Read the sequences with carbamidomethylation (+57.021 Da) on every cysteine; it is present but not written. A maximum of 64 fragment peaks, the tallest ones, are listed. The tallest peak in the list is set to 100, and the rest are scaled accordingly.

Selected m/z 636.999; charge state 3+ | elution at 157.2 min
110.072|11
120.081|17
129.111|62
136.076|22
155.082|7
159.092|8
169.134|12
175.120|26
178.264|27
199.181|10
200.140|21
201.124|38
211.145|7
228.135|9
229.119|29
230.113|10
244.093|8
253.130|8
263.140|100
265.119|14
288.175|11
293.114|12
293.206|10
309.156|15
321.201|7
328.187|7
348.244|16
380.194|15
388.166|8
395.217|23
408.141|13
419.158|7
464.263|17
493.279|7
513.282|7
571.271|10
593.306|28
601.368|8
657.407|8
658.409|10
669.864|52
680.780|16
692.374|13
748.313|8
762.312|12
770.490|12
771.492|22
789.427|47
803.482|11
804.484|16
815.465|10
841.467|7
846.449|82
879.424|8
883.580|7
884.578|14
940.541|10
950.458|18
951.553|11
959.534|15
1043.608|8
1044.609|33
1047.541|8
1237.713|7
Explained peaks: 120.08 is imm(F), 175.12 is y1, 201.12 is a2, 229.12 is b2, 309.16 is internal PPN, 328.19 is b3, 380.19 is internal PPNA, 395.22 is y7²⁺, 464.26 is y4, 493.28 is internal PPNAL, 571.27 is b5, 593.31 is y5, 669.86 is y13²⁺, 692.37 is y6, 789.43 is y7, 846.45 is y8, 879.42 is b8, 950.46 is b9, 959.53 is y9
Possible peptides:
* DLVNEPPNALGPVEFAAR | 99%
Modified residues: none; Molecular formula: C85H133N23O27; Theoretical neutral mass: 1907.9741 Da; Protein match: Probable cytosol aminopeptidase (pepA, Q2KA77); Residues: 185-202; Stretches of unproven order: D1-L2, N4-E5, P6-N8, F15-A17

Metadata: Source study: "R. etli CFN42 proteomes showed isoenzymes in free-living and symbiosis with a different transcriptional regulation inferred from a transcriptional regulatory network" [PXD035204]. The sample was sourced from Rhizobium etli CFN 42. Experimental condition: strain: CFN42; material: free-living cells; setting: free-living culture; time: 6 h growth; medium: minimal medium with ammonium chloride and succinate. Digestion enzyme: trypsin. Which instrument and fragmentation? LTQ and HCD.